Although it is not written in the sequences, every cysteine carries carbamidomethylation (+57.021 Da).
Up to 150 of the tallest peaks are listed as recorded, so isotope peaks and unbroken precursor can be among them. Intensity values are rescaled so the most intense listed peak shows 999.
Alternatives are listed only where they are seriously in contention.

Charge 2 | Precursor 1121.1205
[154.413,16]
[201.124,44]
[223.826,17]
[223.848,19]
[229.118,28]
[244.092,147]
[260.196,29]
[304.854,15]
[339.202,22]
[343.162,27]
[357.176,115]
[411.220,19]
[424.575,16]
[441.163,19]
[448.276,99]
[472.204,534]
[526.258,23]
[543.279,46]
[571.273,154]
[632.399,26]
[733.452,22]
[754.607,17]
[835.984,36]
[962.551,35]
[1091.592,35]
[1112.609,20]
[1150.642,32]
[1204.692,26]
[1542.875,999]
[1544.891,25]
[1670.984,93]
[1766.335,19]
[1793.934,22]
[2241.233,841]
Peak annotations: 260.196 [y2] | 448.276 [y4] | 632.399 [y6] | 733.452 [y7] | 962.551 [y10] | 1091.592 [y11] | 1204.692 [y12] | 1542.875 [y15] | 1670.984 [y16] | 835.984 [y16^2+] | 229.118 [b2] | 357.176 [b3] | 472.204 [b4] | 571.273 [b5] | 1150.642 [b10] | 201.124 [a2] | 543.279 [a5] | 1112.609 [precursor-NH3^2+] | 2241.233 [precursor] | 244.092 [internal QD] | 339.202 [internal PQL] | 343.162 [internal QDV]
Assignment: DLQDVKPQLLEASATAISTLK (very strong)
Formula: C98H169N25O34
Monoisotopic mass: 2240.2264 Da
Precursor error: +0.0 ppm
Explained intensity: 94%
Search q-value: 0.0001
Source protein: Argininosuccinate lyase (argH, A0A060HGK0)
Organism: Nitrososphaera viennensis
Precursor neutral mass: 2240.226 Da
Order not fixed by the main ion series: D1-L2, P7-L9, A12-A14, A16-I17, S18-T19, L20-K21

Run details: Sample from Nitrososphaera viennensis EN76. Enzyme used for proteolysis: trypsin. The instrument in this experiment was Q Exactive Plus. Note that fragments of known charge are reported as if singly charged.